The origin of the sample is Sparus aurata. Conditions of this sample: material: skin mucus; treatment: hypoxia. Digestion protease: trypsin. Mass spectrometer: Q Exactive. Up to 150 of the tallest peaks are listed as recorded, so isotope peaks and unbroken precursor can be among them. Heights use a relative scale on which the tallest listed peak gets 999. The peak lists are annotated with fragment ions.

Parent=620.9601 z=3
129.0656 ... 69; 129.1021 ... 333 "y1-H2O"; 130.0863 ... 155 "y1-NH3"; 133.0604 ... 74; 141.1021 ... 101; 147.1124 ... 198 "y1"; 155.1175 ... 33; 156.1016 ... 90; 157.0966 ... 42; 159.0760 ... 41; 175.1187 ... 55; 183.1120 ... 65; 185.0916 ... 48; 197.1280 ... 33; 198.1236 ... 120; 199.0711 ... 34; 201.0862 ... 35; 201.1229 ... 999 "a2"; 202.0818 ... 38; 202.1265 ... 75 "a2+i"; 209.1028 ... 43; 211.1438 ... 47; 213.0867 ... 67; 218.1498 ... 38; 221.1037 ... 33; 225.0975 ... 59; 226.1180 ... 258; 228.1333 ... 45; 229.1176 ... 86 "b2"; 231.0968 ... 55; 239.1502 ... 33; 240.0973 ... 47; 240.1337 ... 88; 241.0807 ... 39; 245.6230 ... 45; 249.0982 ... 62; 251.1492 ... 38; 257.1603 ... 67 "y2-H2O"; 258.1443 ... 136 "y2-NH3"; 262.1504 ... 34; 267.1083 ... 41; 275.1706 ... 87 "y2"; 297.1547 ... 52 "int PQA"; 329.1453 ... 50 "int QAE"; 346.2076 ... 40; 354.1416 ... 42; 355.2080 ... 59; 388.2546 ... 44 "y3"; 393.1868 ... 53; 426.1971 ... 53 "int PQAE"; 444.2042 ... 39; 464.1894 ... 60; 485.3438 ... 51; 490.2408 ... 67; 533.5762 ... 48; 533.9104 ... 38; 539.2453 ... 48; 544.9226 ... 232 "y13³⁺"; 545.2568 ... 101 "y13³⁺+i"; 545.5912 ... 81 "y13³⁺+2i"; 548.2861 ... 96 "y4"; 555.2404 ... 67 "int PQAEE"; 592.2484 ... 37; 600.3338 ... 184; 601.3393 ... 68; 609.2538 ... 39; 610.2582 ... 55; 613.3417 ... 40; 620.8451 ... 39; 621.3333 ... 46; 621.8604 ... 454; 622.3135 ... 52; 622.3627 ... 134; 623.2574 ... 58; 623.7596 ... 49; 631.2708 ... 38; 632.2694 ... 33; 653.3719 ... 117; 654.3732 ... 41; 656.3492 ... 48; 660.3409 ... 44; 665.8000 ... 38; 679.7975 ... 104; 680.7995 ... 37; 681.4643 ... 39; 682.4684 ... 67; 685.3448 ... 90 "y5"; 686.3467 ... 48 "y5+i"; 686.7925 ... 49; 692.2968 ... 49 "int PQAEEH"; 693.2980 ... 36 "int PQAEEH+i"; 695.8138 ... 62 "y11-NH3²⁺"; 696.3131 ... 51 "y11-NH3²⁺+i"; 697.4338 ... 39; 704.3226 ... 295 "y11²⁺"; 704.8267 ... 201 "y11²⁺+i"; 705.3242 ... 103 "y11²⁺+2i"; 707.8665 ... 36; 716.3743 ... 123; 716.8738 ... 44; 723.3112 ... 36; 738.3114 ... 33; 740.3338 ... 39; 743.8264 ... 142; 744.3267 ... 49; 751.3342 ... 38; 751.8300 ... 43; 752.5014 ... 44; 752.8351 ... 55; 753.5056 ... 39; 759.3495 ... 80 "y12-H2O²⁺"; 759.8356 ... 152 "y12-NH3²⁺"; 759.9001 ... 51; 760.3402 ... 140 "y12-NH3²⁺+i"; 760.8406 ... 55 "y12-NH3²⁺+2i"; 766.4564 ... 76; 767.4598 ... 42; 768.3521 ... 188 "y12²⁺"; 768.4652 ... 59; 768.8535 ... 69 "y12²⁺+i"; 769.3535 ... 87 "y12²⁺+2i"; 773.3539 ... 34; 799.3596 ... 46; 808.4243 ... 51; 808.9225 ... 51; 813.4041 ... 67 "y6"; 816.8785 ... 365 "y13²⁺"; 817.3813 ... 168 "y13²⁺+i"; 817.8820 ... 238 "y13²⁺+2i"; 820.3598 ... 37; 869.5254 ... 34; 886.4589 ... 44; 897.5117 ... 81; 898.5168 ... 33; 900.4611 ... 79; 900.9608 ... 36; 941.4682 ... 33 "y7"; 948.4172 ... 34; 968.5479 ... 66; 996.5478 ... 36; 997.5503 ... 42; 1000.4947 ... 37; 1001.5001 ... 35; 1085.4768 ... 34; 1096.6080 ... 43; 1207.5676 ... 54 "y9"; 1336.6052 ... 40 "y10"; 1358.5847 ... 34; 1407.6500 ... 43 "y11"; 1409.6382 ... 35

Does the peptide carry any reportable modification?
Yes. To be listed: carbamidomethylation on C12.

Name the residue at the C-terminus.
Lysine [K].

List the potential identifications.
DIPQAEEHQQHC[Carbamidomethyl]LQK (prob. 99%)